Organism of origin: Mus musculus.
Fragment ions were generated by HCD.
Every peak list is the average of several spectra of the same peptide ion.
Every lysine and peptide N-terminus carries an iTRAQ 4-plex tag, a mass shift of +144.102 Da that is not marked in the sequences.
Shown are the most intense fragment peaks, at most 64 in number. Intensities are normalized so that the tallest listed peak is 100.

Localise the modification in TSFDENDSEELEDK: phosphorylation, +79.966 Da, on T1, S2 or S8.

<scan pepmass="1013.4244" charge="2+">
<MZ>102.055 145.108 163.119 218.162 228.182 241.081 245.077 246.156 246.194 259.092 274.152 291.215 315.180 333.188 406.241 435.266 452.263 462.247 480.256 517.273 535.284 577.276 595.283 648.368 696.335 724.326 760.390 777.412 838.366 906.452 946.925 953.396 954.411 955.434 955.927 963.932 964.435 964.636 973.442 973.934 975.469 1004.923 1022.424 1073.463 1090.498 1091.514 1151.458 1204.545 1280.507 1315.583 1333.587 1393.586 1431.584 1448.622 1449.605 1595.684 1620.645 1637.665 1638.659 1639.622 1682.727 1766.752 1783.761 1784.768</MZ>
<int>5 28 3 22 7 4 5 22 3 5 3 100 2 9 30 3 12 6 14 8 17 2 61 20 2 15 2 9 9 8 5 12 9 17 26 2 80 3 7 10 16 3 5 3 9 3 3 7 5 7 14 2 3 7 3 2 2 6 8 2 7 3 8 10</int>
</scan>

Localized to S8: TSFDENDS[Phospho]EELEDK. The assignment to S8 agrees with b3 at 480.256, b4 at 595.283 and b5 at 724.326, while the assignment to S2 does not. Checked against b1 at 246.156, b4 at 595.283 and b5 at 724.326: S8 fits, no fit for T1.

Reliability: very high, 99%
Ion assignments: 102.055: Imm-E, 145.108: whole tag, 218.162: a1, 241.081: internal-EE-H2O, 245.077: internal-DE, 246.156: b1, 259.092: internal-EE, 291.215: y1, 315.180: b2-H2O, 333.188: b2, 406.241: y2, 452.263: a3, 462.247: b3-H2O, 480.256: b3, 517.273: y3-H2O, 535.284: y3, 577.276: b4-H2O, 595.283: b4, 648.368: y4, 696.335: a5, 724.326: b5, 760.390: y5-NH3, 777.412: y5, 838.366: b6, 906.452: y6, 953.396: b7, 954.411: b7 13C, 964.435: precursor-H3PO4++, 975.469: y7-H3PO4, 1022.424: b8-H3PO4, 1090.498: y8-H3PO4, 1091.514: y8-H3PO4 13C, 1151.458: b9-H3PO4, 1204.545: y9-H3PO4, 1280.507: b10-H3PO4, 1333.587: y10-H3PO4, 1393.586: b11-H3PO4, 1448.622: y11-H3PO4, 1449.605: y11-H3PO4 13C, 1595.684: y12-H3PO4, 1637.665: b13-H3PO4, 1638.659: b13-H3PO4 13C, 1682.727: y13-H3PO4